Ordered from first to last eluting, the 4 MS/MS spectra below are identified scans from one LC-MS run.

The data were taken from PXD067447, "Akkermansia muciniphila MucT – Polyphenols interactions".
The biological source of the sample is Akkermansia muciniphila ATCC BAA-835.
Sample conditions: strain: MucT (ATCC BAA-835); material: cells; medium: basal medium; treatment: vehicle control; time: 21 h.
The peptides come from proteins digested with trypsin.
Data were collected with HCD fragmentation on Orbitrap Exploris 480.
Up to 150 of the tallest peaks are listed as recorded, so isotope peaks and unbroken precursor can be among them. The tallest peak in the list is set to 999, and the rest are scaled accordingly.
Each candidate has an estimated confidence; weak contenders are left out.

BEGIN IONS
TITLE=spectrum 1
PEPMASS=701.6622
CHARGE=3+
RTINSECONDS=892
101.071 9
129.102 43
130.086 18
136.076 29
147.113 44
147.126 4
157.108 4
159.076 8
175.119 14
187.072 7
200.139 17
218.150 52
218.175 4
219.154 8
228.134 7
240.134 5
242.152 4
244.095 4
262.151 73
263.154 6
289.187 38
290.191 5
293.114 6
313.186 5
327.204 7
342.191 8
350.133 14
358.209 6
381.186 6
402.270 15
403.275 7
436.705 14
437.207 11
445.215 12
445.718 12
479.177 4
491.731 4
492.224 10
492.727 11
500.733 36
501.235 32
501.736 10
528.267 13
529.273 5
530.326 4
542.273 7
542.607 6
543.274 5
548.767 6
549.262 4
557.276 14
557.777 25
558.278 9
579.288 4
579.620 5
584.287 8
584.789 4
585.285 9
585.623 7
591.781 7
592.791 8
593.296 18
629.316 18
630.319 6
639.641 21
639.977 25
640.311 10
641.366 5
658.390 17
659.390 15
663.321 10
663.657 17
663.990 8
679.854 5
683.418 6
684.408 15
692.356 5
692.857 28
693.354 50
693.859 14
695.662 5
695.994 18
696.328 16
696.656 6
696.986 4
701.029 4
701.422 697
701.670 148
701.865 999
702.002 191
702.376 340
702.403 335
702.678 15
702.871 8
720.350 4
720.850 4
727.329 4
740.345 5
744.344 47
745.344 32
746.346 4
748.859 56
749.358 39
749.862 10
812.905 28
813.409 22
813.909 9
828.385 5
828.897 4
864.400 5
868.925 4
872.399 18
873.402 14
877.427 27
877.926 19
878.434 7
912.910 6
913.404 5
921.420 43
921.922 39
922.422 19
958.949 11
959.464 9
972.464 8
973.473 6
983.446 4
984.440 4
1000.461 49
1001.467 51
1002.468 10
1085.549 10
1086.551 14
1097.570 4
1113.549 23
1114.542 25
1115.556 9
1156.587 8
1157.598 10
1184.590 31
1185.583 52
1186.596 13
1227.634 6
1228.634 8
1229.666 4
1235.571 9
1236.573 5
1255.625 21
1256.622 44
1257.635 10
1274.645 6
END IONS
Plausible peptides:
#1 DAYEKGKETARDAYQDSR (prob. 90%)
Calculated monoisotopic mass: 2101.9665 Da
Order taken from the database: K7-E8, T9-D16
Fragment assignments:
101.07	immonium Q
136.08	immonium Y
157.11	y1-H2O
159.08	a2
175.12	y1
187.07	b2
262.15	y2
263.15	y2 isotope
350.13	b3
479.18	b4
585.29	y15(3+)
585.62	y15(3+) isotope
591.78	y10(2+)
639.64	y16(3+)
639.98	y16(3+) isotope
640.31	y16(3+) 2nd isotope
663.32	y17(3+)
663.66	y17(3+) isotope
663.99	y17(3+) 2nd isotope
695.66	precursor-H2O(3+)
695.99	precursor-NH3(3+)
696.33	precursor-NH3(3+) isotope
720.35	y12(2+)
720.85	y12(2+) isotope
740.35	y13-NH3(2+)
748.86	y13(2+)
749.36	y13(2+) isotope
749.86	y13(2+) 2nd isotope
812.91	y14(2+)
813.41	y14(2+) isotope
813.91	y14(2+) 2nd isotope
868.93	y15-NH3(2+)
877.43	y15(2+)
877.93	y15(2+) isotope
878.43	y15(2+) 2nd isotope
912.91	b16-NH3(2+)
913.40	b16-NH3(2+) isotope
921.42	b8
922.42	b8 isotope
958.95	y16(2+)
Likely interfering peptide: RGQWTDQQLAAK (2+), giving y1 147.11, y2 218.15, y3 289.19, b3 342.19, y4 402.27, b4 528.27, y5 530.33, b5 629.32, y6 658.39, b6 744.34, b7 872.40, b8 1000.46, b9 1113.55, b11 1255.63

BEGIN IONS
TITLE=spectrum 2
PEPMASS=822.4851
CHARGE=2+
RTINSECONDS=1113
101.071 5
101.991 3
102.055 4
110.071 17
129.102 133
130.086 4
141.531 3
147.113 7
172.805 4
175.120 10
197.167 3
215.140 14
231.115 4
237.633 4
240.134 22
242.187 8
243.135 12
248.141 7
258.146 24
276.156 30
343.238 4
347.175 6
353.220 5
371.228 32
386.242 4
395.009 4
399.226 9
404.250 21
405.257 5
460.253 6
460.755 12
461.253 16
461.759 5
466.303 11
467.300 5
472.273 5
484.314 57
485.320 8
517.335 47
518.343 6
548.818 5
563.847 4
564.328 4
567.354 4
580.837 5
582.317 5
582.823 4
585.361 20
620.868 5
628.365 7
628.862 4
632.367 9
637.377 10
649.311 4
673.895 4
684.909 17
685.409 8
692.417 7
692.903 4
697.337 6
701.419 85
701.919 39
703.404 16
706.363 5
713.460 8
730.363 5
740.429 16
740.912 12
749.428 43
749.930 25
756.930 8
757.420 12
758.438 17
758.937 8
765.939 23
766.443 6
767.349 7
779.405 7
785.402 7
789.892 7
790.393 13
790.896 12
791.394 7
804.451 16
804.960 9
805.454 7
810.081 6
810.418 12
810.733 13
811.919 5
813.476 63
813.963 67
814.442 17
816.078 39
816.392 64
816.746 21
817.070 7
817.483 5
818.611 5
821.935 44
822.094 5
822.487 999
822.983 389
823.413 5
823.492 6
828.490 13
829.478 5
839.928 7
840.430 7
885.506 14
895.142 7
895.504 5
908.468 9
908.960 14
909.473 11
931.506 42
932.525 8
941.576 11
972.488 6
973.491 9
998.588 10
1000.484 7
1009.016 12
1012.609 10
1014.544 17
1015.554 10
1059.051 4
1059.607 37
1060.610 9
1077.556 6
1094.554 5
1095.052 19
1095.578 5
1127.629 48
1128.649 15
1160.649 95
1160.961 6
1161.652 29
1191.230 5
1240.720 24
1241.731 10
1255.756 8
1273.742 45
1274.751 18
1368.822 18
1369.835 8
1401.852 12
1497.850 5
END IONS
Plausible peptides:
#1 LEKITKDLADLKEK (prob. 99%)
Calculated monoisotopic mass: 1642.9505 Da
Order taken from the database: none
Fragment assignments:
102.06	immonium E
129.10	y1-H2O
130.09	y1-NH3
147.11	y1
215.14	a2
242.19	internal KI
243.14	b2
258.15	y2-H2O
276.16	y2
343.24	a3
353.22	b3-H2O
371.23	b3
386.24	y3-H2O
404.25	y3
405.26	y3 isotope
466.30	b4-H2O
484.31	b4
485.32	b4 isotope
517.34	y4
518.34	y4 isotope
564.33	b10(2+)
567.35	b5-H2O
580.84	y10(2+)
585.36	b5
620.87	b11(2+)
628.37	y11-H2O(2+)
628.86	y11-H2O(2+) isotope
632.37	y5
637.38	y11(2+)
684.91	b12(2+)
685.41	b12(2+) isotope
692.42	y12-H2O(2+)
692.90	y12-NH3(2+)
701.42	y12(2+)
701.92	y12(2+) isotope
703.40	y6
713.46	b6
740.43	b13-H2O(2+)
740.91	b13-NH3(2+)
749.43	b13(2+)
749.93	b13(2+) isotope
756.93	y13-H2O(2+)
757.42	y13-NH3(2+)
765.94	y13(2+)
766.44	y13(2+) isotope
813.48	precursor-H2O(2+)
813.96	precursor-NH3(2+)
822.49	precursor(2+)
822.98	precursor(2+) isotope
823.49	precursor(2+) 2nd isotope
828.49	b7
931.51	y8
941.58	b8
1012.61	b9
1059.61	y9
1060.61	y9 isotope
1127.63	b10
1160.65	y10
1161.65	y10 isotope
1240.72	b11
1241.73	b11 isotope
1273.74	y11
1274.75	y11 isotope
1368.82	b12
1369.84	b12 isotope
1401.85	y12
1497.85	b13

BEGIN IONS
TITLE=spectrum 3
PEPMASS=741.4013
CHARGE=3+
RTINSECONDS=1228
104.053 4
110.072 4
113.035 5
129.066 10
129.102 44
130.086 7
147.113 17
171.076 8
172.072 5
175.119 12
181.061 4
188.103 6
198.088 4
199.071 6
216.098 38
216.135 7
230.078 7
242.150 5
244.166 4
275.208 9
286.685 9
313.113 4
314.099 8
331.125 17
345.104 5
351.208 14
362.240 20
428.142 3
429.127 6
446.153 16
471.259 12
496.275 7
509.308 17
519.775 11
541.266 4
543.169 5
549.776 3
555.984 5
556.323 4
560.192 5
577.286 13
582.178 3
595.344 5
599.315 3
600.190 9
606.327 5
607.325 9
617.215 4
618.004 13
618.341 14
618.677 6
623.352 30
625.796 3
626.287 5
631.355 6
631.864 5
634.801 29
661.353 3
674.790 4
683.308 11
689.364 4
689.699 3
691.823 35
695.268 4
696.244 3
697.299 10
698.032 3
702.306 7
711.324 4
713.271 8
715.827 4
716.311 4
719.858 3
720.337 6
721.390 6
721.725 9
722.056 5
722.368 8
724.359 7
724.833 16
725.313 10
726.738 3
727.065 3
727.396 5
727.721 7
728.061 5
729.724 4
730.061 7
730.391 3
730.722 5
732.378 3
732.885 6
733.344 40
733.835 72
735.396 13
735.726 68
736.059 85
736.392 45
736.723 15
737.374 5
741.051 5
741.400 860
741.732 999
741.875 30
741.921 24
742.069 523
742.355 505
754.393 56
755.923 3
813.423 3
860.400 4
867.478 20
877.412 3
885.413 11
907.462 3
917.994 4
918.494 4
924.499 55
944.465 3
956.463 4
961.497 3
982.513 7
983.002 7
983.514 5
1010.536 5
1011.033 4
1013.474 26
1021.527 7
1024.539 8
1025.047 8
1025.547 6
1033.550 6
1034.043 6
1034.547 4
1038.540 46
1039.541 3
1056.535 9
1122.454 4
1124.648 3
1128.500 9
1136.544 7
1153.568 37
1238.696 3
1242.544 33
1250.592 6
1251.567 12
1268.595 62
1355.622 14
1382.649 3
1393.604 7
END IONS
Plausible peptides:
#1 LQEGERAKLVHMEERLGAR (prob. 90%)
Calculated monoisotopic mass: 2221.1750 Da
Order taken from the database: L1-Q2, G4-L9, M12-E13, R15-A18
Fragment assignments:
104.05	immonium M
110.07	immonium H
175.12	y1
242.15	b2
286.69	y5(2+)
351.21	y6(2+)
541.27	y9-NH3(2+)
549.78	y9(2+)
599.32	y10(2+)
618.00	y16(3+)
618.34	y16(3+) isotope
618.68	y16(3+) 2nd isotope
631.36	b11(2+)
735.40	precursor-H2O(3+)
735.73	precursor-NH3(3+)
736.06	precursor-NH3(3+) isotope
736.39	precursor-NH3(3+) 2nd isotope
736.72	precursor-NH3(3+) 3rd isotope
741.40	precursor(3+)
741.73	precursor(3+) isotope
742.07	precursor(3+) 2nd isotope
813.42	y7-NH3
917.99	y16-NH3(2+)
918.49	y16-NH3(2+) isotope
944.47	y8-NH3
961.50	y8
982.51	y17-NH3(2+)
1024.54	b18(2+)
1025.05	b18(2+) isotope
1025.55	b18(2+) 2nd isotope
1124.65	b10
Likely interfering peptide: TNDDNGLMNFSKK (2+), giving y1 147.11, b2 216.10, y2 275.21, b3 331.13, y3 362.24, b4 446.15, y4 509.31, b5 560.19, b6 617.22, y5 623.35, y6 754.39, y7 867.48, y8 924.50, y9 1038.54, b10 1122.45, y10 1153.57, y11 1268.60

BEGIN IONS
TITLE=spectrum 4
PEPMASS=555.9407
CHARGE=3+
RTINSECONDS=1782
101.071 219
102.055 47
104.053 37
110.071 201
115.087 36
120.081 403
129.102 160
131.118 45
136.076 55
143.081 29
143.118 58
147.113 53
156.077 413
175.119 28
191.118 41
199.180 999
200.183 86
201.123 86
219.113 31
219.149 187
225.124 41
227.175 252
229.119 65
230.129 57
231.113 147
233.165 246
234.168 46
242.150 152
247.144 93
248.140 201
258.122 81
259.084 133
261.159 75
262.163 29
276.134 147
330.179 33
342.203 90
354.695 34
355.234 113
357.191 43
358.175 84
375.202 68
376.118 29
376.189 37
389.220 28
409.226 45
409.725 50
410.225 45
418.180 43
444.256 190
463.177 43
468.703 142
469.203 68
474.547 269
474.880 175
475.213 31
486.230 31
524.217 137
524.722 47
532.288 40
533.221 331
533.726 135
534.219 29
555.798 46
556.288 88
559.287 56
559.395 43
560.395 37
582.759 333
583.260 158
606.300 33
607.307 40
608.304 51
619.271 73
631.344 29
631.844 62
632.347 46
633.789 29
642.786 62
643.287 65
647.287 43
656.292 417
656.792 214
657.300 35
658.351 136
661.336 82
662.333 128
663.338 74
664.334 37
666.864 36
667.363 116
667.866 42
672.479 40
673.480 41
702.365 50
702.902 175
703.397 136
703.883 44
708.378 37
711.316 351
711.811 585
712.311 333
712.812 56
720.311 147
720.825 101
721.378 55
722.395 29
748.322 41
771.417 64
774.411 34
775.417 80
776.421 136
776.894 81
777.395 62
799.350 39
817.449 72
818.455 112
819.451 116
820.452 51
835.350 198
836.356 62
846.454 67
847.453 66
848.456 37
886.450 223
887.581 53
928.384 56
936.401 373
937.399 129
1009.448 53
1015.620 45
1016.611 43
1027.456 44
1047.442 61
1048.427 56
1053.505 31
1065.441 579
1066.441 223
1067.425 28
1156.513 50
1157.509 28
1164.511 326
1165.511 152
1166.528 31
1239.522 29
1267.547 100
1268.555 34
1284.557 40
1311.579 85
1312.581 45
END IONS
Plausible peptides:
#1 IIQFVETSERGFCH (prob. 99%)
Calculated monoisotopic mass: 1664.7981 Da
Order taken from the database: G11-F12
Fragment assignments:
101.07	immonium Q
102.06	immonium E
110.07	immonium H
120.08	immonium F
156.08	y1
199.18	a2
200.18	a2 isotope
201.12	internal VE-CO
219.15	internal FV-CO
227.18	b2
229.12	internal VE
242.15	internal IQ
247.14	internal FV
248.14	internal QF-CO
259.08	y2
276.13	internal QF
355.23	b3
358.18	internal FVE-H2O
375.20	internal QFV
376.19	internal FVE
389.22	internal IQF
418.18	y7(2+)
463.18	y4
468.70	y8(2+)
469.20	y8(2+) isotope
524.22	y9-H2O(2+)
524.72	y9-H2O(2+) isotope
533.22	y9(2+)
533.73	y9(2+) isotope
582.76	y10(2+)
583.26	y10(2+) isotope
619.27	y5
647.29	y11-H2O(2+)
656.29	y11(2+)
656.79	y11(2+) isotope
657.30	y11(2+) 2nd isotope
711.32	y12-H2O(2+)
711.81	y12-NH3(2+)
712.31	y12-NH3(2+) isotope
712.81	y12-NH3(2+) 2nd isotope
748.32	y6
835.35	y7
836.36	y7 isotope
936.40	y8
937.40	y8 isotope
1065.44	y9
1066.44	y9 isotope
1164.51	y10
1165.51	y10 isotope
1311.58	y11
1312.58	y11 isotope
Likely interfering peptide: LLDIVDPTAR (2+), giving y1 175.12, b3 342.20, y4 444.26, y5 559.29, y6 658.35